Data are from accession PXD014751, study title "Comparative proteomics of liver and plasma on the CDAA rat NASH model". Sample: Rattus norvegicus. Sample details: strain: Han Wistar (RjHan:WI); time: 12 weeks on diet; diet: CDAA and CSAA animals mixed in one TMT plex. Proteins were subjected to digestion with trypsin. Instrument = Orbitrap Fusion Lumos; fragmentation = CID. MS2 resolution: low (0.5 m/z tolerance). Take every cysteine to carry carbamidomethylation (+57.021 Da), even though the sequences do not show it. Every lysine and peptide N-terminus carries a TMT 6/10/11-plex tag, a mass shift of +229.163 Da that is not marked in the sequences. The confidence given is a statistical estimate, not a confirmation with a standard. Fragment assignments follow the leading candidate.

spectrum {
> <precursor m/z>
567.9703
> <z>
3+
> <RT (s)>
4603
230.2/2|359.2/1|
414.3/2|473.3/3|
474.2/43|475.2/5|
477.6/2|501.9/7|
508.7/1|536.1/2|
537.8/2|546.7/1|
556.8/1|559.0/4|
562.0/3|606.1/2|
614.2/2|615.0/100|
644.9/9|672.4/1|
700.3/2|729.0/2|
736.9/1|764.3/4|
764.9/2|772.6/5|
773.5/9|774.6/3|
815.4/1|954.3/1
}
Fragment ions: y9++ = 615.0 | b2 = 474.2 | b7++ = 644.9 | y7++ = 501.9 | b2 isotope = 475.2 | b10++ = 764.3 | prec-H2O+++ = 562.0 | y4 = 414.3 | b4 = 700.3
Candidate: EDPECAKPAAR (firm, 99%)
Modified residues: only the fixed ones
Molecular formula: C66[13C]8H122N18[15N]2O23S
Explained intensity: 79%
Order taken from the database: E1-D2, P3-E4, C5-K7, P8-A10